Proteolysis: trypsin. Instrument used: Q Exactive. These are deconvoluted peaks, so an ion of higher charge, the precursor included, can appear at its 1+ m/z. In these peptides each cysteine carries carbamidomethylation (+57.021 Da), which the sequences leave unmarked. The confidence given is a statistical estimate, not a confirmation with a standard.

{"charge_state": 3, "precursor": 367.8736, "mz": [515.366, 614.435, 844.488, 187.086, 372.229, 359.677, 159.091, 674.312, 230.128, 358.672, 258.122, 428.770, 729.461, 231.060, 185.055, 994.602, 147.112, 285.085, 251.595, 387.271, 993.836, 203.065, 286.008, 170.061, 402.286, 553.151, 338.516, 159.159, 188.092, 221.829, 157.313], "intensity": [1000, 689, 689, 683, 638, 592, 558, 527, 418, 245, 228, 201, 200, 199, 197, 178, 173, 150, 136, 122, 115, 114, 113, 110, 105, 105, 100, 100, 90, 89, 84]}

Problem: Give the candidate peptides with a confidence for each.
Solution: AWDDVIRVK 0.99

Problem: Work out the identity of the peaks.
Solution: [(515.366, "y4"), (614.435, "y5"), (844.488, "y7"), (159.091, "W immonium"), (230.128, "a2"), (258.122, "b2"), (729.461, "y6"), (231.060, "internal DD"), (147.112, "y1"), (203.065, "internal DD-CO"), (402.286, "y3")]